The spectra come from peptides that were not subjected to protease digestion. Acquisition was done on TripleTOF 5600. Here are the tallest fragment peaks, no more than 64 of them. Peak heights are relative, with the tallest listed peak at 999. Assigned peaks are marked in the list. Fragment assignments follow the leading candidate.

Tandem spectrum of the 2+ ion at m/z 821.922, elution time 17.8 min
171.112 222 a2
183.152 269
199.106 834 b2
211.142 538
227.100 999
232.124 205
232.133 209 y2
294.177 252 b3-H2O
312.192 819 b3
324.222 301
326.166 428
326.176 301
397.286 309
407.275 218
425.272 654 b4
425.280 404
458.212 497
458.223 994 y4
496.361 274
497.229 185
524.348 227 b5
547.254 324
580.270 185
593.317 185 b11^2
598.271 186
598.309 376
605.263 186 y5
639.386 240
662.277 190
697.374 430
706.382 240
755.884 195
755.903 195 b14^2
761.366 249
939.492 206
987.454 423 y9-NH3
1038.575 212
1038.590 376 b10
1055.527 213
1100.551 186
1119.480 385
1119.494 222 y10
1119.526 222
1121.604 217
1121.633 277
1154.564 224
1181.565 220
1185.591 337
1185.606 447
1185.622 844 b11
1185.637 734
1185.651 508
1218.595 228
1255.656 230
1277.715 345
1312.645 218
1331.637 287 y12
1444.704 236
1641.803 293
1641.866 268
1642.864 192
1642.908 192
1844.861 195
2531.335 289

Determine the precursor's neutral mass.
Evaluating 2 × (m/z − 1.00728) gives 1641.829 Da.

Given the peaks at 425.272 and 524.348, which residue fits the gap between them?
The spacing comes out at 99.076. That corresponds to valine (V), residue mass 99.068.

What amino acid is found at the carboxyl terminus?
The residue is asparagine (N).

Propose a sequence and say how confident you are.
  TPILVDGKDVM(ox)PEVN - very high